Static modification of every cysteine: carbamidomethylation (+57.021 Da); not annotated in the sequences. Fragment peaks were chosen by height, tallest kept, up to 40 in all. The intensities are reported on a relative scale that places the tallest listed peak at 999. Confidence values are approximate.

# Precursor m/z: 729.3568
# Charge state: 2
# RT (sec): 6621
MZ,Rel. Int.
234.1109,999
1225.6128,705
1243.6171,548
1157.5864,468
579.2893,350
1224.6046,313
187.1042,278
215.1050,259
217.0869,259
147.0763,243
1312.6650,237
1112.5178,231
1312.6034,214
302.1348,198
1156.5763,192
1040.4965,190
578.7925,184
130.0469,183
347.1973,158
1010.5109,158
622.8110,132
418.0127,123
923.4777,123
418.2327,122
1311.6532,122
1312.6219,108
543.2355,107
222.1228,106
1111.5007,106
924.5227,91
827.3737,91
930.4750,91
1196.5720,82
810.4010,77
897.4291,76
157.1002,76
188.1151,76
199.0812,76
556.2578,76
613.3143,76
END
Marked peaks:
147.0763: y1
234.1109: y2
347.1973: y3
418.2327: y4
930.4750: y8
1156.5763: y10
578.7925: y10²⁺
1243.6171: y11
215.1050: b2
302.1348: b3
1040.4965: b9
1111.5007: b10
556.2578: b10²⁺
1224.6046: b11
1311.6532: b12
1225.6128: y11-H2O
613.3143: y11-H2O²⁺
187.1042: a2
543.2355: int(PECR)
Peptide call: DVSPECRPVALSQ
Est. probability: 99%
Alternative assignments: none close
Calculated monoisotopic mass: 1456.6980 Da | Mass error: +0.7 ppm | Explained intensity: 60% | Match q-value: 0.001 | Order not shown by the fragments: D1-V2, P4-E5, C6-V9

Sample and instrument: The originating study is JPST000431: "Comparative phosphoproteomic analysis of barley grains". Conditions of this sample: organism: Hordeum vulgare; material: seed embryo; extract: phosphopeptide enrichment (HAMMOC). Peptides were generated by digestion with trypsin. These spectra were measured on TripleTOF 5600.